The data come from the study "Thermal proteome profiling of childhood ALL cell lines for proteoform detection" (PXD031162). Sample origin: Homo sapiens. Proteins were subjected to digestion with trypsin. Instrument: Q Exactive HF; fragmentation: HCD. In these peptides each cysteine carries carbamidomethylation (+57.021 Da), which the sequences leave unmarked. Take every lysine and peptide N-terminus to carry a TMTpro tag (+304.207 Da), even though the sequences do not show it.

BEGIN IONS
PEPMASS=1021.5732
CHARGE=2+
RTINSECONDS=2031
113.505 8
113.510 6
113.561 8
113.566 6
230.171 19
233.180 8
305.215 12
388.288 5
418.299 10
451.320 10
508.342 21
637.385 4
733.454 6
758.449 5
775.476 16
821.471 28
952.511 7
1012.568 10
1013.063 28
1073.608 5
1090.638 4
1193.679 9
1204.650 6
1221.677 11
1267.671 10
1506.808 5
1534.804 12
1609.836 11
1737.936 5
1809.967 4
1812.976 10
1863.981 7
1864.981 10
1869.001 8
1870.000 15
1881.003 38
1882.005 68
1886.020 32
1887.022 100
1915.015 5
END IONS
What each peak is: 451.320 (y1), 508.342 (y2), 637.385 (y3), 821.471 (y5), 952.511 (y6), 1267.671 (y9), 418.299 (b1), 775.476 (b4), 1090.638 (b7), 1221.677 (b8), 1534.804 (b11), 758.449 (b4-NH3), 1073.608 (b7-NH3), 1204.650 (b8-NH3), 1193.679 (a8), 1506.808 (a11), 1012.568 (prec-H2O(2+)), 1013.063 (prec-NH3(2+)), 305.215 (whole tag)
Shortlist:
#1 LSNRPAFMPSEGK, probability 0.70
#2 ISNRPAFMPSEGK, probability 0.25
Mass alone cannot separate the I and L versions.
Observed mass: 2041.132 Da